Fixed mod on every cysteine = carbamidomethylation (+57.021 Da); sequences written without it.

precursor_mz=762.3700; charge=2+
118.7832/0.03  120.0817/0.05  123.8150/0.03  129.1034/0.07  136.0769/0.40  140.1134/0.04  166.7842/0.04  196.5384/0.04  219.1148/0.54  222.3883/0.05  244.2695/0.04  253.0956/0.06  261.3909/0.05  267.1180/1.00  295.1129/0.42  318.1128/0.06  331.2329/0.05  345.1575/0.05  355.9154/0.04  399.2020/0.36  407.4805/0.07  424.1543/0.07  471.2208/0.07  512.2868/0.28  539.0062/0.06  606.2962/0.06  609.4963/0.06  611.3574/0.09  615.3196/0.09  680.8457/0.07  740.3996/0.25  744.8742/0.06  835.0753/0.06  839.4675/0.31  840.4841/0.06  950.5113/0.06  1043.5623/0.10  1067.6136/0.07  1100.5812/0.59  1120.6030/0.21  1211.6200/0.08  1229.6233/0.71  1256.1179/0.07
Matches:
1. YMEGGFVEVIHDK (99%)
Calculated monoisotopic mass: 1522.7126 Da | Matched intensity: 71% | Bonds covered: 8 of 12 | From protein: Protein THEMIS (THEMIS, Q8N1K5) | Protein positions: 429-441
Ions assigned: 120.08 (immonium F) | 129.10 (y1-H2O) | 136.08 (immonium Y) | 253.10 (HD internal) | 267.12 (a2) | 295.11 (b2) | 318.11 (MEG internal) | 399.20 (y3) | 424.15 (b3) | 512.29 (y4) | 611.36 (y5) | 615.32 (y11++) | 740.40 (y6) | 839.47 (y7) | 1043.56 (y9) | 1100.58 (y10) | 1211.62 (y11-H2O) | 1229.62 (y11)

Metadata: organism=Homo sapiens. Fragmentation: HCD.